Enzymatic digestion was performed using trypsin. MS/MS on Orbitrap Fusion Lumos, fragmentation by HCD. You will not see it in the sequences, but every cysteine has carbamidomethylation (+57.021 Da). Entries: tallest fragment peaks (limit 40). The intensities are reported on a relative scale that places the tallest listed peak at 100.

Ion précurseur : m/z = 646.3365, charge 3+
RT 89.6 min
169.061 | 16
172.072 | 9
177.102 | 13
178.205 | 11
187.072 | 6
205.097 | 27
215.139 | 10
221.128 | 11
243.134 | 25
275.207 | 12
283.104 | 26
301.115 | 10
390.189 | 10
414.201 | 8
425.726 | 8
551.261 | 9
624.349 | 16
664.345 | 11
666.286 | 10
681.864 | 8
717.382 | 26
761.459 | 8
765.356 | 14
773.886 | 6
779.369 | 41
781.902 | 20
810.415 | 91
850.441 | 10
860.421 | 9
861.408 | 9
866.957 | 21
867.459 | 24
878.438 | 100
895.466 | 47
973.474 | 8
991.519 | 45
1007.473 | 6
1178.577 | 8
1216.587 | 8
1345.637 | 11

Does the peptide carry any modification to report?
No.

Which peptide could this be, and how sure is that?
FGLGEADCGLRPLFEKK [99%]

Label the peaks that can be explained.
ion	m/z
a2	177.102
b2	205.097
y2	275.207
y10 2+	624.349
y11 2+	681.864
y12 2+	717.382
y6	761.459
y13 2+	781.902
y14 2+	810.415
y15 2+	866.957
y15 2+ iso1	867.459
y16 2+	895.466

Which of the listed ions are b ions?
b2.